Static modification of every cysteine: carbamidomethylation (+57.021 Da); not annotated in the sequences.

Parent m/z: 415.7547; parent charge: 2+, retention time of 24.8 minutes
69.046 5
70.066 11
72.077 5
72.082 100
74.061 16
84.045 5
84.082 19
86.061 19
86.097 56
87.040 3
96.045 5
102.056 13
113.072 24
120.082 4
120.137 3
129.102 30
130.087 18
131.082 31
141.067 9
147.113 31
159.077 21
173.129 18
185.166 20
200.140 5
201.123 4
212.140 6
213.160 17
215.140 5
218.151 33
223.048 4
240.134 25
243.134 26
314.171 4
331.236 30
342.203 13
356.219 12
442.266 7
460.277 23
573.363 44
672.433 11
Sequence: GTVLELAK (99%)
Mods: none; Chemical formula: C37H67N9O12; Calculated mass: 829.4909 Da; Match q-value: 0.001; Source protein: PITH domain-containing protein (SMACR_05952, A0A8S8ZSY9); Residues: 110-117; Precursor neutral mass: 829.495 Da; Residues the ladder does not order: G1-T2
Assigned peaks: 72.082 (immonium V); 74.061 (immonium T); 84.045 (immonium E-H2O); 84.082 (immonium K-NH3); 86.097 (immonium L/I); 102.056 (immonium E); 129.102 (y1-H2O+); 130.087 (y1-NH3+); 131.082 (a2+); 141.067 (b2-H2O+); 147.113 (y1+); 159.077 (b2+); 185.166 (int(VL-CO)); 200.140 (y2-H2O+); 201.123 (y2-NH3+); 213.160 (int(VL)); 215.140 (int(LE-CO)); 218.151 (y2+); 240.134 (b3-H2O+); 243.134 (int(LE)); 314.171 (int(ELA)); 331.236 (y3+); 342.203 (int(VLE)); 356.219 (int(LEL)); 442.266 (y4-H2O+); 460.277 (y4+); 573.363 (y5+); 672.433 (y6+)

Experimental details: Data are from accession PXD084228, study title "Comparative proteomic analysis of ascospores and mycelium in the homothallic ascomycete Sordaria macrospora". Organism of origin: Sordaria macrospora. The study compares the proteomes of wild-type Sordaria macrospora sexual spores (ascospores) and vegetative mycelium to understand spore stress resistance. Three biological replicates per stage were analysed by label-free quantitative LC-MS after gel fractionation of each sample. Sample conditions: genotype: wild type; medium: SWG medium. The proteins were cleaved with trypsin. Data were collected with HCD fragmentation on Q Exactive HF.